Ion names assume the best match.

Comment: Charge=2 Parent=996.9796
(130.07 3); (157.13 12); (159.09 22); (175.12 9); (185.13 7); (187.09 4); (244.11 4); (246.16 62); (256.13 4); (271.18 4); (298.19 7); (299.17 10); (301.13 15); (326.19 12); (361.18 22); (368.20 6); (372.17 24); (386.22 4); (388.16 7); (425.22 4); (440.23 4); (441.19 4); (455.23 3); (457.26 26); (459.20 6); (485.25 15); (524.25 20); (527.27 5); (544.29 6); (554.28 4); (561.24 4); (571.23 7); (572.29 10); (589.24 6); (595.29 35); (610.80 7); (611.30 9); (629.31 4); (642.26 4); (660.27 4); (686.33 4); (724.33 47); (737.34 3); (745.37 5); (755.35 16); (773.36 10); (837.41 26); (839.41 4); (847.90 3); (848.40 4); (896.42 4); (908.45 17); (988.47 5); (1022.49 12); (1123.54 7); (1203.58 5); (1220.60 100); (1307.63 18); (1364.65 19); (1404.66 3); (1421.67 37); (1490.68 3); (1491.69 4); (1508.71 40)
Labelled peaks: y1 175.12, y2 246.16, y3 361.18, y4 524.25, y5 595.29, y6 724.33, y7 837.41, y8 908.45, y9 1022.49, y10 1123.54, y11 1220.60, y11^2 610.80, y12 1307.63, y13 1364.65, y14 1421.67, y15 1508.71, y16^2 847.90, b2 185.13, b4 299.17, b5 485.25, b6 572.29, b7 629.31, b8 686.33, b9 773.36, y11-NH3 1203.58, y14-NH3 1404.66, y15-H2O 1490.68, y15-NH3 1491.69, b6-H2O 554.28, b7-H2O 611.30, b9-H2O 755.35, a2 157.13, a4 271.18, a5 457.26, a6 544.29, a9 745.37, parent-NH3^2 988.47, int(GW) 244.11, int(GGW) 301.13, int(GGWS) 388.16, Imm-W 159.09, y16^2 isotope 848.40
Rank 1: AIGGWSGGSPTNAIEAYDAR
How sure: 99%
Modifications: none; Chemical formula: C86H129N25O30; Precursor error: +5.5 ppm; Share of listed intensity explained: 84%; Bonds covered: 17 of 19; Protein: Kelch-like protein 10 (KLHL10, Q6JEL2); Order taken from the database: A1-I2

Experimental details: The specimen is from Homo sapiens. Fragmentation technique: HCD.